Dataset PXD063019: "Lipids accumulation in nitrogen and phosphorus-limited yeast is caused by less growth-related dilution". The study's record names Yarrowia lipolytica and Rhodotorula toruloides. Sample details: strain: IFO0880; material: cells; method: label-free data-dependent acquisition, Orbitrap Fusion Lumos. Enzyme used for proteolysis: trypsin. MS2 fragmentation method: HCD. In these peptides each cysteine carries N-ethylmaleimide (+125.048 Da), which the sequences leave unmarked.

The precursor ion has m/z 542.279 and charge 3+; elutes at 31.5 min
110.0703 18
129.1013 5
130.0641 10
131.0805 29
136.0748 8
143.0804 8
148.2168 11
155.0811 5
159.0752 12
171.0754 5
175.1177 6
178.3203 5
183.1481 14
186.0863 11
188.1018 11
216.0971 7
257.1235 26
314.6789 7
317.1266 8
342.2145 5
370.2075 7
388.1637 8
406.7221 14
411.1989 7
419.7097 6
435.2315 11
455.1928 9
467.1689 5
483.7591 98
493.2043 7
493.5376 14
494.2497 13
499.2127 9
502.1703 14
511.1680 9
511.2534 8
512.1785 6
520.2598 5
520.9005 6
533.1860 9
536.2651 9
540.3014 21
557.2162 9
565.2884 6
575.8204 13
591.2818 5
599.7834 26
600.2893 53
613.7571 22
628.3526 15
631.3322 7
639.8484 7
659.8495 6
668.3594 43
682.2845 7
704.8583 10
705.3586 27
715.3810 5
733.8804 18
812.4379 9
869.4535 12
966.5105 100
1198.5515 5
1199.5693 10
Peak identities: 129.1013 = y1-H2O, 131.0805 = a2, 155.0811 = int(PG), 159.0752 = b2, 186.0863 = int(GQ), 257.1235 = int(GQA), 314.6789 = y5 2+, 317.1266 = int(MGQ), 370.2075 = int(GQAL), 388.1637 = int(AMGQ), 406.7221 = y7 2+, 435.2315 = y8 2+, 483.7591 = y9 2+, 540.3014 = y10 2+, 575.8204 = y11 2+, 628.3526 = y5, 631.3322 = y12-NH3 2+, 639.8484 = y12 2+, 659.8495 = y13-NH3 2+, 668.3594 = y13 2+, 715.3810 = y6, 733.8804 = y14 2+, 812.4379 = y7, 869.4535 = y8, 966.5105 = y9
First choice: SAMGQALPGPSPNNRK [99%]
Modifications: none | Matched intensity: 54% | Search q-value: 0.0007 | Precursor neutral mass: 1623.815 Da